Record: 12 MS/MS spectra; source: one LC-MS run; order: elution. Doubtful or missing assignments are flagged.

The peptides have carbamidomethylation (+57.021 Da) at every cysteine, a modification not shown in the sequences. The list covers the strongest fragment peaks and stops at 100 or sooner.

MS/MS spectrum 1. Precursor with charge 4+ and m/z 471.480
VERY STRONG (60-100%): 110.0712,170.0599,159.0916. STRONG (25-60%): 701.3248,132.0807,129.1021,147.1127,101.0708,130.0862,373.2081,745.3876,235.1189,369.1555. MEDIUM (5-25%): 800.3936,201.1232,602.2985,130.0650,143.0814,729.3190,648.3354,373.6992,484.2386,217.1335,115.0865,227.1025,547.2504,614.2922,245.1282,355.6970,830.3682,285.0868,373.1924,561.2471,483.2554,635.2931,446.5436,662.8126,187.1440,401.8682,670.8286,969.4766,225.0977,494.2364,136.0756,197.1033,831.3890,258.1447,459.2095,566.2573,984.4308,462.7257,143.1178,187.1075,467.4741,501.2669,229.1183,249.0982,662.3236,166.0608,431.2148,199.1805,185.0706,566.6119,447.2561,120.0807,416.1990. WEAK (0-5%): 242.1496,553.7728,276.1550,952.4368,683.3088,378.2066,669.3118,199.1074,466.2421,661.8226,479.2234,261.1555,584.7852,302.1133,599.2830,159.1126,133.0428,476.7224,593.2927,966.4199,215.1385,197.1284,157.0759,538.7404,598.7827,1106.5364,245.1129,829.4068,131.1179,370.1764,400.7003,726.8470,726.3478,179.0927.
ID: WDLQHPHSHPFQPEK
Certainty: 0.99
Explained peaks:
* 147.1127 = y1
* 276.1550 = y2
* 373.2081 = y3
* 187.1075 = y3^2
* 501.2669 = y4
* 648.3354 = y5
* 745.3876 = y6
* 969.4766 = y8
* 1106.5364 = y9
* 553.7728 = y9^2
* 602.2985 = y10^2
* 401.8682 = y10^3
* 670.8286 = y11^2
* 302.1133 = b2
* 129.1021 = y1-H2O
* 130.0862 = y1-NH3
* 258.1447 = y2-H2O
* 483.2554 = y4-H2O
* 484.2386 = y4-NH3
* 593.2927 = y10-H2O^2
* 661.8226 = y11-H2O^2
* 726.3478 = y12-NH3^2
* 984.4308 = b8-NH3
* 561.2471 = b9-NH3^2
* 683.3088 = b11-NH3^2
* 459.2095 = int. HPHS
* 494.2364 = int. DLQH
* 599.2830 = int. PFQPE
* 101.0708 = immonium Q
* 110.0712 = immonium H
* 120.0807 = immonium F
* 159.0916 = immonium W
* 662.3236 = y11-H2O^2+i
* 726.8470 = y12-NH3^2+i

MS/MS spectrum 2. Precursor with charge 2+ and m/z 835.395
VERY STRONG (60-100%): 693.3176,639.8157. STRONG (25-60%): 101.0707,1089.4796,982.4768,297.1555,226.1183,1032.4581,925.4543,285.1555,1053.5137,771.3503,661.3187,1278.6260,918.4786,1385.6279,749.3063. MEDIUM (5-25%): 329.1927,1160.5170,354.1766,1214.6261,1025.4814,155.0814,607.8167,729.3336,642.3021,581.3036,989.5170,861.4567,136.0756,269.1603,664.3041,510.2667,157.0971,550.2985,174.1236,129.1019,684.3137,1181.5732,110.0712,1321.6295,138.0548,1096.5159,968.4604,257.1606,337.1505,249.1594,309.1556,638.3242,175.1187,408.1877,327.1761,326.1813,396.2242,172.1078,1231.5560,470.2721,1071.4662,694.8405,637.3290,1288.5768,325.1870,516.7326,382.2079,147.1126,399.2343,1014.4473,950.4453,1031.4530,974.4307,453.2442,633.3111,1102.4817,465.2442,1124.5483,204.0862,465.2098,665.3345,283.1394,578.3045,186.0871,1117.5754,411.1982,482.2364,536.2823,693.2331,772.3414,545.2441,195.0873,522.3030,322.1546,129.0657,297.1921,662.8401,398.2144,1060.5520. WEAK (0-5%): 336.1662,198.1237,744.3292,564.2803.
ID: no peptide assigned

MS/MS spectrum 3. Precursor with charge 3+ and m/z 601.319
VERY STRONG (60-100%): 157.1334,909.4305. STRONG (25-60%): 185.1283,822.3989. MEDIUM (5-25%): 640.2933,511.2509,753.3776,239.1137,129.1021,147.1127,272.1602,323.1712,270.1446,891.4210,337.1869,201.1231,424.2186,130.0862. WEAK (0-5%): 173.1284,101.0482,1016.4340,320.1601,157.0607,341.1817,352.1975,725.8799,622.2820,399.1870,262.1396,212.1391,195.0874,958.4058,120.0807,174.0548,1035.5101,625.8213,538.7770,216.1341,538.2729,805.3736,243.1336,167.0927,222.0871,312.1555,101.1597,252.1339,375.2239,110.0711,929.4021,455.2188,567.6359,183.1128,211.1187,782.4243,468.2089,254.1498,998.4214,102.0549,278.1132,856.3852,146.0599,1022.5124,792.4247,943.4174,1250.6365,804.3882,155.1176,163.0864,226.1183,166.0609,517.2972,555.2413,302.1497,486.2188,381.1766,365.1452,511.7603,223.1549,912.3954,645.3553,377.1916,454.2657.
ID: THISISKDQFQAALDK
Certainty: 0.90
Explained peaks:
* 147.1127 = y1
* 262.1396 = y2
* 375.2239 = y3
* 517.2972 = y5
* 645.3553 = y6
* 792.4247 = y7
* 1035.5101 = y9
* 1250.6365 = y11
* 625.8213 = y11^2
* 725.8799 = y13^2
* 782.4243 = y14^2
* 567.6359 = y15^3
* 239.1137 = b2
* 352.1975 = b3
* 129.1021 = y1-H2O
* 130.0862 = y1-NH3
* 211.1187 = a2
* 110.0711 = immonium H
* 120.0807 = immonium F

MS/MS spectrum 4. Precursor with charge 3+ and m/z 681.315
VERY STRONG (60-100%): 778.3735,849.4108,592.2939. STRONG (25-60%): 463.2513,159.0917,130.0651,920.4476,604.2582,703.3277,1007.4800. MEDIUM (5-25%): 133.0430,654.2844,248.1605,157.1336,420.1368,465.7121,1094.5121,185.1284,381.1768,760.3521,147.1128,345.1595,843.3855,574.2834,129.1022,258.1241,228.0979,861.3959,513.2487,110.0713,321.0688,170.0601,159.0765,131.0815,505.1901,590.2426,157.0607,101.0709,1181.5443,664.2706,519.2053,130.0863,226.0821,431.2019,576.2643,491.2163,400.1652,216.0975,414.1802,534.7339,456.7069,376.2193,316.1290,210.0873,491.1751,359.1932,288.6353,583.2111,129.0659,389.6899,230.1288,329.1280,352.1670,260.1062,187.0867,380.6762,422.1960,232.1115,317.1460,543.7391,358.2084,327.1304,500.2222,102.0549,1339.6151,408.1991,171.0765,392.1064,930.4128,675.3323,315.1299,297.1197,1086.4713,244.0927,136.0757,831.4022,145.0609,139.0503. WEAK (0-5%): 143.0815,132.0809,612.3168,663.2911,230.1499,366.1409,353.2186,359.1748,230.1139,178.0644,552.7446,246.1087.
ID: LACCVVGTSSSAAWESQTK
Certainty: 0.99
Explained peaks:
* 147.1128 = y1
* 248.1605 = y2
* 376.2193 = y3
* 463.2513 = y4
* 592.2939 = y5
* 778.3735 = y6
* 389.6899 = y6^2
* 849.4108 = y7
* 920.4476 = y8
* 1007.4800 = y9
* 1094.5121 = y10
* 1181.5443 = y11
* 1339.6151 = y13
* 185.1284 = b2
* 345.1595 = b3
* 505.1901 = b4
* 604.2582 = b5
* 703.3277 = b6
* 760.3521 = b7
* 861.3959 = b8
* 129.1022 = y1-H2O
* 130.0863 = y1-NH3
* 230.1499 = y2-H2O
* 358.2084 = y3-H2O
* 359.1932 = y3-NH3
* 574.2834 = y5-H2O
* 381.1768 = y6-NH3^2
* 831.4022 = y7-H2O
* 843.3855 = b8-H2O
* 930.4128 = b9-H2O
* 157.1336 = a2
* 576.2643 = a5
* 675.3323 = a6
* 131.0815 = int. GT-CO
* 143.0815 = int. AA
* 159.0765 = int. GT
* 216.0975 = int. SQ
* 228.0979 = int. GTS-H2O
* 230.1139 = int. QT
* 230.1288 = int. AW-CO
* 232.1115 = int. CV-CO
* 246.1087 = int. GTS
* 258.1241 = int. AW
* 260.1062 = int. CV
* 316.1290 = int. WE
* 317.1460 = int. SQT
* 321.0688 = int. CC
* 359.1748 = int. CVV
* 392.1064 = int. ACC
* 420.1368 = int. CCV
* 491.1751 = int. ACCV
* 519.2053 = int. CCVV
* 101.0709 = immonium Q
* 102.0549 = immonium E
* 133.0430 = immonium C(cam)
* 159.0917 = immonium W

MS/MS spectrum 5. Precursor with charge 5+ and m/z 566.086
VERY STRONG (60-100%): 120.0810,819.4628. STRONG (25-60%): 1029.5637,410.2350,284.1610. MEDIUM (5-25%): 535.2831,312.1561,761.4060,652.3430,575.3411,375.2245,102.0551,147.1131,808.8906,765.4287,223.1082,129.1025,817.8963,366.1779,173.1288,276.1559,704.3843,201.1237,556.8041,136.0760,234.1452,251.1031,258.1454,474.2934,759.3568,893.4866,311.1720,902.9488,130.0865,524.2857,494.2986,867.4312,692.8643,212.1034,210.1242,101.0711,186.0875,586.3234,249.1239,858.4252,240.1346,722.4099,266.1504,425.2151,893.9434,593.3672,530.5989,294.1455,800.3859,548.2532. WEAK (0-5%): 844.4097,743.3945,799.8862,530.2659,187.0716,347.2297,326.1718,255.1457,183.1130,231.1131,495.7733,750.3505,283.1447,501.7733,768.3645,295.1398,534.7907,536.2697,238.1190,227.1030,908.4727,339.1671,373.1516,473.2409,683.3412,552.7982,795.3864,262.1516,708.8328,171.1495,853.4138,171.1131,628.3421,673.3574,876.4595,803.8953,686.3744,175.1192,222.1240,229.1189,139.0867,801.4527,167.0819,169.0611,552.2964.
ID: EFNSDKEGHKYVTVVANFGETVVEK
Certainty: 0.99
Explained peaks:
* 147.1131 = y1
* 276.1559 = y2
* 375.2245 = y3
* 474.2934 = y4
* 575.3411 = y5
* 704.3843 = y6
* 761.4060 = y7
* 908.4727 = y8
* 768.3645 = b13^2
* 817.8963 = b14^2
* 867.4312 = b15^2
* 902.9488 = b16^2
* 129.1025 = y1-H2O
* 130.0865 = y1-NH3
* 258.1454 = y2-H2O
* 686.3744 = y6-H2O
* 743.3945 = y7-H2O
* 373.1516 = b3-H2O
* 708.8328 = b12-H2O^2
* 759.3568 = b13-H2O^2
* 808.8906 = b14-H2O^2
* 858.4252 = b15-H2O^2
* 893.9434 = b16-H2O^2
* 102.0551 = a1
* 249.1239 = a2
* 120.0810 = immonium F
* 136.0760 = immonium Y

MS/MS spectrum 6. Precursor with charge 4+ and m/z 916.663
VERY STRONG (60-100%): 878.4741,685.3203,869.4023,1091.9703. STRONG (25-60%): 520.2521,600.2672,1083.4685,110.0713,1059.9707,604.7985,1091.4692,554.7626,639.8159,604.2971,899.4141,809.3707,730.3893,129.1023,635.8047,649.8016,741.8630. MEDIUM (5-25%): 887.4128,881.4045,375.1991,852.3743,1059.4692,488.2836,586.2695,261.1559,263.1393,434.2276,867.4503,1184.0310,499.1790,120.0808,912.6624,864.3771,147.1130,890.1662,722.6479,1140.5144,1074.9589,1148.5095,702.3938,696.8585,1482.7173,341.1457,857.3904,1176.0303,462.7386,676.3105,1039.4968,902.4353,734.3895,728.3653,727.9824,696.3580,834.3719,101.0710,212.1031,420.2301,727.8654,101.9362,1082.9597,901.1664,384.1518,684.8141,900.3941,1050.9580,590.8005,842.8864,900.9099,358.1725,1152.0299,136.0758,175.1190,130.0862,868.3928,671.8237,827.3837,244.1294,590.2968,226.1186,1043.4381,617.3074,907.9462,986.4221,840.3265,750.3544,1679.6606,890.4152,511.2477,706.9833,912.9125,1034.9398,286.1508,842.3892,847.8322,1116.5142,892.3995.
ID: ERFPSLHGDCVALPNGDDGECRGNLFM(ox)DINNK
Certainty: 0.98
Explained peaks:
* 147.1130 = y1
* 261.1559 = y2
* 375.1991 = y3
* 488.2836 = y4
* 842.3892 = y14^2
* 1091.4692 = y19^2
* 727.9824 = y19^3
* 286.1508 = b2
* 617.3074 = b5
* 730.3893 = b6
* 867.4503 = b7
* 434.2276 = b7^2
* 462.7386 = b8^2
* 1039.4968 = b9
* 520.2521 = b9^2
* 600.2672 = b10^2
* 649.8016 = b11^2
* 685.3203 = b12^2
* 1482.7173 = b13
* 741.8630 = b13^2
* 1059.4692 = b28^3
* 129.1023 = y1-H2O
* 130.0862 = y1-NH3
* 244.1294 = y2-NH3
* 358.1725 = y3-NH3
* 1082.9597 = y19-NH3^2
* 511.2477 = b9-H2O^2
* 676.3105 = b12-H2O^2
* 702.3938 = a6
* 384.1518 = int. PNGD
* 499.1790 = int. PNGDD
* 110.0713 = immonium H
* 120.0808 = immonium F
* 842.8864 = y14^2+i
* 1091.9703 = y19^2+i

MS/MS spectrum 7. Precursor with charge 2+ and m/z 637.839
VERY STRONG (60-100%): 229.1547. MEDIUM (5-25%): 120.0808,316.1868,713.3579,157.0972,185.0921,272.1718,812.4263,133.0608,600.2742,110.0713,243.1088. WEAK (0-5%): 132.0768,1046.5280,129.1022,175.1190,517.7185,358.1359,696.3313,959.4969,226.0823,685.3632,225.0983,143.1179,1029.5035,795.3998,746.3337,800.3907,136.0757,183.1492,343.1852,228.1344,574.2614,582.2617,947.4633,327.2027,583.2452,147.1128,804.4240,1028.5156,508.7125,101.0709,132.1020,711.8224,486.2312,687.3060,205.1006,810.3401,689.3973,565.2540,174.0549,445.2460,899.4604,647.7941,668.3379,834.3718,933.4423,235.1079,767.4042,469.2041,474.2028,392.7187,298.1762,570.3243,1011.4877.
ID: unknown

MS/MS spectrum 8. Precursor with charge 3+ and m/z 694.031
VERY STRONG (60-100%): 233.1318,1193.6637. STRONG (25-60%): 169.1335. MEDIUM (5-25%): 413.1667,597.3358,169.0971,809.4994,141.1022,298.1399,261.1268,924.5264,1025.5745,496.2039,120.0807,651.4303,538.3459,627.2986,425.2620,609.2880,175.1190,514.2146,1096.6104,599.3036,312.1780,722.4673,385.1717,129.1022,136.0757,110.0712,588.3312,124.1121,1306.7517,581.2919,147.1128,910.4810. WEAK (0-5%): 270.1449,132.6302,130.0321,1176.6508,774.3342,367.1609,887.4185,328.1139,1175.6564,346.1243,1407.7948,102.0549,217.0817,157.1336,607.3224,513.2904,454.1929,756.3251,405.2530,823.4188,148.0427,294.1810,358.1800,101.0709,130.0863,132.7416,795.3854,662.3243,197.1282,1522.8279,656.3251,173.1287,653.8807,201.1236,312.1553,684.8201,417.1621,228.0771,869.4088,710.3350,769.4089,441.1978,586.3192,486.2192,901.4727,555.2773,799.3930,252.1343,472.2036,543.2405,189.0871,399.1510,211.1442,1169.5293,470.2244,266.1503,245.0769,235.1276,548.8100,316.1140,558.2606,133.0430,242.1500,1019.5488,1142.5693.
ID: M(ox)LPAEDTLPATDSALILHR
Certainty: 0.99
Explained peaks:
* 175.1190 = y1
* 312.1780 = y2
* 425.2620 = y3
* 538.3459 = y4
* 651.4303 = y5
* 722.4673 = y6
* 809.4994 = y7
* 405.2530 = y7^2
* 924.5264 = y8
* 1025.5745 = y9
* 513.2904 = y9^2
* 1096.6104 = y10
* 548.8100 = y10^2
* 1193.6637 = y11
* 597.3358 = y11^2
* 1306.7517 = y12
* 653.8807 = y12^2
* 1407.7948 = y13
* 1522.8279 = y14
* 910.4810 = y17^2
* 607.3224 = y17^3
* 261.1268 = b2
* 358.1800 = b3
* 558.2606 = b5
* 774.3342 = b7
* 887.4185 = b8
* 1175.6564 = y11-H2O
* 588.3312 = y11-H2O^2
* 901.4727 = y17-H2O^2
* 197.1282 = b2-CH4SO
* 294.1810 = b3-CH4SO
* 609.2880 = b6-CH4SO
* 710.3350 = b7-CH4SO
* 756.3251 = b7-H2O
* 823.4188 = b8-CH4SO
* 869.4088 = b8-H2O
* 233.1318 = a2
* 141.1022 = int. PA-CO
* 169.0971 = int. PA
* 189.0871 = int. DT-CO
* 211.1442 = int. LP
* 217.0817 = int. DT
* 245.0769 = int. ED
* 252.1343 = int. PAT-H2O
* 270.1449 = int. PAT
* 298.1399 = int. PAE
* 316.1140 = int. AED
* 328.1139 = int. EDT-H2O
* 346.1243 = int. EDT
* 385.1717 = int. PATD
* 413.1667 = int. PAED
* 417.1621 = int. AEDT
* 472.2036 = int. PATDS
* 514.2146 = int. PAEDT
* 543.2405 = int. PATDSA
* 627.2986 = int. PAEDTL
* 102.0549 = immonium E
* 110.0712 = immonium H
* 1176.6508 = y11-H2O+i

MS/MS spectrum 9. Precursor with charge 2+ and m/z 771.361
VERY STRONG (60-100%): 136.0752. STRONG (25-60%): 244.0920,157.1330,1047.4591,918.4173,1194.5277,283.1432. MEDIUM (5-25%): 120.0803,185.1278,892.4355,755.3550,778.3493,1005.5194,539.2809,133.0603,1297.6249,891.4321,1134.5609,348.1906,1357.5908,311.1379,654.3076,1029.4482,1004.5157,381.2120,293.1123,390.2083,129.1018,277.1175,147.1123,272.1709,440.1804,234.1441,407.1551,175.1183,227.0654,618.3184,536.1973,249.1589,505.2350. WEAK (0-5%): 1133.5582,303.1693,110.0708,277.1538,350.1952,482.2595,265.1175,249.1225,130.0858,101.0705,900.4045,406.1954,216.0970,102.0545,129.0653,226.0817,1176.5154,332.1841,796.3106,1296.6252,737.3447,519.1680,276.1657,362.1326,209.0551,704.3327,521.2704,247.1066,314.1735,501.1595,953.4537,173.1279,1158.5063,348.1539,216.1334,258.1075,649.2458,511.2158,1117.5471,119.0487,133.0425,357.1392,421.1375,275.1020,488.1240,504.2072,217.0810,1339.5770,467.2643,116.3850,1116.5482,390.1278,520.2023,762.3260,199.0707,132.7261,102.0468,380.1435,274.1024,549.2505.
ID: ALYFEYTDGTFSK
Certainty: 0.99
Explained peaks:
* 147.1123 = y1
* 234.1441 = y2
* 381.2120 = y3
* 482.2595 = y4
* 539.2809 = y5
* 654.3076 = y6
* 755.3550 = y7
* 918.4173 = y8
* 1047.4591 = y9
* 1194.5277 = y10
* 1357.5908 = y11
* 185.1278 = b2
* 348.1906 = b3
* 129.1018 = y1-H2O
* 130.0858 = y1-NH3
* 216.1334 = y2-H2O
* 521.2704 = y5-H2O
* 737.3447 = y7-H2O
* 900.4045 = y8-H2O
* 1029.4482 = y9-H2O
* 1176.5154 = y10-H2O
* 1339.5770 = y11-H2O
* 157.1330 = a2
* 199.0707 = int. TD-H2O
* 217.0810 = int. TD
* 247.1066 = int. YT-H2O
* 249.1225 = int. TF
* 249.1589 = int. LY-CO
* 265.1175 = int. YT
* 274.1024 = int. TDG
* 275.1020 = int. EY-H2O
* 277.1175 = int. FE
* 277.1538 = int. LY
* 283.1432 = int. YF-CO
* 293.1123 = int. EY
* 311.1379 = int. YF
* 362.1326 = int. YTD-H2O
* 380.1435 = int. YTD
* 440.1804 = int. YFE
* 102.0545 = immonium E
* 120.0803 = immonium F
* 136.0752 = immonium Y

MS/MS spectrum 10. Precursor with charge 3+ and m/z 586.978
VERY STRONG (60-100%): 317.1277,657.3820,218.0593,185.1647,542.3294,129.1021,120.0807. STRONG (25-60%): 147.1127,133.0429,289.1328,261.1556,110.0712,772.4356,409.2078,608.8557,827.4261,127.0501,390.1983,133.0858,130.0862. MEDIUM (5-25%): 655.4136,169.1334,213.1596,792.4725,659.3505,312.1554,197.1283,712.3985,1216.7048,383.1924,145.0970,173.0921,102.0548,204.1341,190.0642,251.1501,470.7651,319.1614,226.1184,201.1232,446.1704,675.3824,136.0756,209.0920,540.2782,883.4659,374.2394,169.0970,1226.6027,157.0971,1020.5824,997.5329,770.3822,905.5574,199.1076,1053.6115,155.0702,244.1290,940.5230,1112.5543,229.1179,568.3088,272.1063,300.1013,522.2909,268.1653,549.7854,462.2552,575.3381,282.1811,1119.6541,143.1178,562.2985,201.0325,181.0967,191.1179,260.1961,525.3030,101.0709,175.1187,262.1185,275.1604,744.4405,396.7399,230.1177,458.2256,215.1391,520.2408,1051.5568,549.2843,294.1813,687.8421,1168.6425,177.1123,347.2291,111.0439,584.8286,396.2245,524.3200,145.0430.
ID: CGVEPPVDIHLPALNK
Certainty: 0.99
Explained peaks:
* 147.1127 = y1
* 261.1556 = y2
* 374.2394 = y3
* 542.3294 = y5
* 655.4136 = y6
* 792.4725 = y7
* 396.7399 = y7^2
* 905.5574 = y8
* 1020.5824 = y9
* 1119.6541 = y10
* 1216.7048 = y11
* 608.8557 = y11^2
* 657.3820 = y12^2
* 218.0593 = b2
* 317.1277 = b3
* 446.1704 = b4
* 129.1021 = y1-H2O
* 130.0862 = y1-NH3
* 244.1290 = y2-NH3
* 525.3030 = y5-NH3
* 133.0429 = a1
* 190.0642 = a2
* 289.1328 = a3
* 157.0971 = int. GV
* 169.0970 = int. PA
* 169.1334 = int. PV-CO
* 197.1283 = int. PV
* 201.1232 = int. VE-CO
* 229.1179 = int. VE
* 251.1501 = int. IH
* 282.1811 = int. LPA
* 294.1813 = int. PPV
* 312.1554 = int. PVD
* 383.1924 = int. GVEP
* 396.2245 = int. PALN
* 409.2078 = int. PPVD
* 522.2909 = int. PPVDI
* 562.2985 = int. PVDIH
* 659.3505 = int. PPVDIH
* 675.3824 = int. PVDIHL
* 102.0548 = immonium E
* 110.0712 = immonium H

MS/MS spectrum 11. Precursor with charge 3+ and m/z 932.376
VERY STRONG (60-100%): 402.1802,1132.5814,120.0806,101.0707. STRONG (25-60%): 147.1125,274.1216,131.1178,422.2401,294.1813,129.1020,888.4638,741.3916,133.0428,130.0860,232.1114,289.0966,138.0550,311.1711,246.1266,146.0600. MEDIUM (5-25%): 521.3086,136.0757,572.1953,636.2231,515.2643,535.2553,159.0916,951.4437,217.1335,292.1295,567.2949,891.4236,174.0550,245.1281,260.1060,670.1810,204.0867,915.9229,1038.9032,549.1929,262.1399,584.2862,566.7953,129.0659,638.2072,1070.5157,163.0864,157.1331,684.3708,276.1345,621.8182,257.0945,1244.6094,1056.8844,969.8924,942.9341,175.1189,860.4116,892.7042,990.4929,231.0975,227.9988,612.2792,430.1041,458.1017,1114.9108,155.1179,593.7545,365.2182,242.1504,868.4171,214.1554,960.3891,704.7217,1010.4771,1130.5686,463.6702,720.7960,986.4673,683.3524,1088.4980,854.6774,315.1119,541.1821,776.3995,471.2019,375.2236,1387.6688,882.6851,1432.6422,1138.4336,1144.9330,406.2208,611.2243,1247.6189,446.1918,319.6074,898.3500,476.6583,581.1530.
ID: no confident match

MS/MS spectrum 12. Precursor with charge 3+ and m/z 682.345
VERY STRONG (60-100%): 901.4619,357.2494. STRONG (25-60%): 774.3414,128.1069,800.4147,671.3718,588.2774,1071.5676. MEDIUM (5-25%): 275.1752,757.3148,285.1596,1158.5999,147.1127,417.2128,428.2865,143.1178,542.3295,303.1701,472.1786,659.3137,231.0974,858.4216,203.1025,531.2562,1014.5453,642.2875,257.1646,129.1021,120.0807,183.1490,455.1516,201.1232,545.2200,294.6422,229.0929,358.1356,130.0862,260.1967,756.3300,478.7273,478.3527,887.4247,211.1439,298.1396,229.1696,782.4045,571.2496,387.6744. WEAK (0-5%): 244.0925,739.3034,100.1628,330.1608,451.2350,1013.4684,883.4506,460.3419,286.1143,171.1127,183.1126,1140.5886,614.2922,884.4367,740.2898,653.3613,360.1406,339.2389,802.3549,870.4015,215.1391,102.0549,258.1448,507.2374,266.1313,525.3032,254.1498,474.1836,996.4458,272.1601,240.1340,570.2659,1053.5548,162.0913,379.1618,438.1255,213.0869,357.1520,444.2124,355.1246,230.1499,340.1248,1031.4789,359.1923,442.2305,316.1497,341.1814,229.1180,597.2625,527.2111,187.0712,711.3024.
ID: no reliable match

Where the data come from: Sampled organism(s): Mus musculus. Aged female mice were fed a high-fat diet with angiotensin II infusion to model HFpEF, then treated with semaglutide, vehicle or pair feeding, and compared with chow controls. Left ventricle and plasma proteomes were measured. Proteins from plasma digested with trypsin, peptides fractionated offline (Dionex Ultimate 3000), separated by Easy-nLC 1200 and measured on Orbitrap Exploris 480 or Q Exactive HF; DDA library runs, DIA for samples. Recorded for this sample: material: blood plasma. Proteins were cut into peptides with trypsin. MS2 fragmentation method: HCD.